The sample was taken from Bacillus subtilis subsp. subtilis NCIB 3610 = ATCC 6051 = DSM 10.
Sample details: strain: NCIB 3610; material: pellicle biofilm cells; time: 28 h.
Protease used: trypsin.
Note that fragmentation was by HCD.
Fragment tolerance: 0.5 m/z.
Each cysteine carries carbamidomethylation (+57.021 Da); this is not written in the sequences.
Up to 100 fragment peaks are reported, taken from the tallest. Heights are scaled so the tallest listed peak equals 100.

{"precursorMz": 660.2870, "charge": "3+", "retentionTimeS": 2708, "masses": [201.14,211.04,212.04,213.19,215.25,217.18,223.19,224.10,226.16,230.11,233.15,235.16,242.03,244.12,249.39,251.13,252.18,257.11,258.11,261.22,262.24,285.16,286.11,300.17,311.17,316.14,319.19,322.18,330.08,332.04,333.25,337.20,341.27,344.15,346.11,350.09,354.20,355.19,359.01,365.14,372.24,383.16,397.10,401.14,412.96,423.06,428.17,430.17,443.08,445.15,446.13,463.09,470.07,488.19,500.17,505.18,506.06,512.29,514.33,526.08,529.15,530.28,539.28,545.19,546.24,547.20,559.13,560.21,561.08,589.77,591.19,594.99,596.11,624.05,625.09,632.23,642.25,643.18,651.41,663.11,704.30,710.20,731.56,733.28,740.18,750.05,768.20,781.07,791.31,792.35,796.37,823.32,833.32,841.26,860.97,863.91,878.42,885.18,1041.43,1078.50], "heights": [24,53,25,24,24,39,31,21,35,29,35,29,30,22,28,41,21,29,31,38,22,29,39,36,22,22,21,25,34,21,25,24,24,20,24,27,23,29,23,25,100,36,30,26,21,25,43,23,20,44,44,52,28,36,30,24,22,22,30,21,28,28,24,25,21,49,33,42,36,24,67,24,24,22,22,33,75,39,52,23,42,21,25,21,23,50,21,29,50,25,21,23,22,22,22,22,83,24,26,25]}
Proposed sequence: IGFCFDTPYSEAQCQR (confidence 90%)
Calculated mass: 1977.8349 Da | Mass error: +2.1 ppm | Matched intensity: 16% | Cleavages seen: 8 of 15 | Observed mass: 1977.839 Da | Order taken from the database: I1-F5, E11-A12, C14-R16
Identified fragments:
285.16 → y2-H2O
445.15 → y3-H2O
463.09 → y3
591.19 → y4
594.99 → b10(2+)
625.09 → b5
740.18 → b6
791.31 → y6
792.35 → y6 M+1
823.32 → b7-H2O
841.26 → b7
878.42 → y7
1041.43 → y8